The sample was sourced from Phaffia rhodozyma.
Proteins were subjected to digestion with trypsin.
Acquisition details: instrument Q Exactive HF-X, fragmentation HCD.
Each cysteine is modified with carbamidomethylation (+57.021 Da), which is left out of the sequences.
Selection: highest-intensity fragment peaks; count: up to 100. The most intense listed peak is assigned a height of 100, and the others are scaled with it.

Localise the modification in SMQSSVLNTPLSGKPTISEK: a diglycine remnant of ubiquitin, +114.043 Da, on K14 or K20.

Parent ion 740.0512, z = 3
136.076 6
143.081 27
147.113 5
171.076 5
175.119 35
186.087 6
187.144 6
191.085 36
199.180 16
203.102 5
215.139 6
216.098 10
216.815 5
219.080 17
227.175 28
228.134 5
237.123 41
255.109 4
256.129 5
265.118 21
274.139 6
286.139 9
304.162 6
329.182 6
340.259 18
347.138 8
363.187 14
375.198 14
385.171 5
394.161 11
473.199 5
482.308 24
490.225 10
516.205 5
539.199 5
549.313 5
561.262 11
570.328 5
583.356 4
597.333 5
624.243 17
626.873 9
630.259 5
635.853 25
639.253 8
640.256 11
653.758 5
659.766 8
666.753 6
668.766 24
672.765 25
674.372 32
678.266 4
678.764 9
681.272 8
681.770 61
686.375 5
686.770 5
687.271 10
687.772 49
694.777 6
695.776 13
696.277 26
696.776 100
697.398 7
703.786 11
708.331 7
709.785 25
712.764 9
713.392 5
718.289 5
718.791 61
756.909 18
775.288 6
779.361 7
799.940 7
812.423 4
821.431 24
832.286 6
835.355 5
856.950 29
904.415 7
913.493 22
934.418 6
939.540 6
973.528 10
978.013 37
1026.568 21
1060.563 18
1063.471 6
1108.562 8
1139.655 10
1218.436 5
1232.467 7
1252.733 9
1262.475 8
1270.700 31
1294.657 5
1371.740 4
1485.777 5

The modification is on K14: SMQSSVLNTPLSGK[GG]PTISEK. The fragment evidence, y1 at 147.113, y3 at 363.187 and y6 at 674.372, agrees with K14 but not with K20.

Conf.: 0.98
Peak annotations: y1 (147.113), a2 (191.085), b2 (219.080), b3 (347.138), y3 (363.187), y11^2 (635.853), y6 (674.372), y12^2 (686.375), y14^2 (799.940), y8 (973.528), y9 (1060.563), y11 (1270.700), y12 (1371.740), y13 (1485.777)